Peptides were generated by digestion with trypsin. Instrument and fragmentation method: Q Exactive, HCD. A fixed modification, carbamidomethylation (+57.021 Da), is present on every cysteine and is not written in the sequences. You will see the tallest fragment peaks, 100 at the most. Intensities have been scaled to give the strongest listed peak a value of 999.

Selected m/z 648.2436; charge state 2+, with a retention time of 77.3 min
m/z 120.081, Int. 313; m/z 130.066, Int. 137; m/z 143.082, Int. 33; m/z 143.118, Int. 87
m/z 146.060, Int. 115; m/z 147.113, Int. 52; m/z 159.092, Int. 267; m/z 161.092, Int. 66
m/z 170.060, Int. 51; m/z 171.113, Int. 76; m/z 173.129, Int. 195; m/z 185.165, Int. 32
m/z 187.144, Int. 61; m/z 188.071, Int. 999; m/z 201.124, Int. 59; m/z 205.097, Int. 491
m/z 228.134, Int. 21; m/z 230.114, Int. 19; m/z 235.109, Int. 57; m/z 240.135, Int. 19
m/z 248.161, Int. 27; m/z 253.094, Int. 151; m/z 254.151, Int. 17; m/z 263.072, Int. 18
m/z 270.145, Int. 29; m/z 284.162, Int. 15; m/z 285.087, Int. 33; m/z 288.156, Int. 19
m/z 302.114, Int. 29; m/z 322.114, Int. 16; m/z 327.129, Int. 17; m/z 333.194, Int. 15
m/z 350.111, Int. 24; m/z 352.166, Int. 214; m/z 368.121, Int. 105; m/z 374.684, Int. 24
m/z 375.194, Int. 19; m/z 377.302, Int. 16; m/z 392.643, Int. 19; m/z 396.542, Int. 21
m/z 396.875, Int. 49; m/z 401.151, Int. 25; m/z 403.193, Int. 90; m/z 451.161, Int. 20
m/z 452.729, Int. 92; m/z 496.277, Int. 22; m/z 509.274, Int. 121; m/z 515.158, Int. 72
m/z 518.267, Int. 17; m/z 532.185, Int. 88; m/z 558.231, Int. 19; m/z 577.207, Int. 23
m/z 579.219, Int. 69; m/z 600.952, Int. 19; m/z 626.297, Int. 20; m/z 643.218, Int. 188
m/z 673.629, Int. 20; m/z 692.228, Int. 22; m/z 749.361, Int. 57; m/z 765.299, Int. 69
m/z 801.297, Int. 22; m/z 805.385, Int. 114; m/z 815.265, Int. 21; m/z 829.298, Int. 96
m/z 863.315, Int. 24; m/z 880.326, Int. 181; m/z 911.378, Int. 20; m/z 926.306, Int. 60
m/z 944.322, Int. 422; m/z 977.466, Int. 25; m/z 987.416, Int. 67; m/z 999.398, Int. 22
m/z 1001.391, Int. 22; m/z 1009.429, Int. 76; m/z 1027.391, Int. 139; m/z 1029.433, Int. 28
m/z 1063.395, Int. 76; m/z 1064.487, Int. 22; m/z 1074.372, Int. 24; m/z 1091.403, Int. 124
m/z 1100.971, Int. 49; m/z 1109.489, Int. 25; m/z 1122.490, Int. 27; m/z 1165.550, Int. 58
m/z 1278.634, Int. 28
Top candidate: DHDM[+15.9949]QWDFW (near certain)
Modifications: oxidation on M4
Formula: C59H70N14O18S
Mass error: +1.0 ppm
Bonds covered: 7 of 8
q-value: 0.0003
Residues whose order the peaks leave open: D1-H2
Fragment ions: 205.097: y1; 352.166: y2; 253.094: b2; 368.121: b3; 515.158: b4; 643.218: b5; 322.114: b5²⁺; 829.298: b6; 944.322: b7; 1091.403: b8; 350.111: b3-H2O; 451.161: b4-CH4SO; 579.219: b5-CH4SO; 765.299: b6-CH4SO; 880.326: b7-CH4SO; 926.306: b7-H2O; 1027.391: b8-CH4SO; 1074.372: b8-NH3; 801.297: a6; 1063.395: a8; 577.207: internal DM[+15.9949]QW; 120.081: immonium F; 159.092: immonium W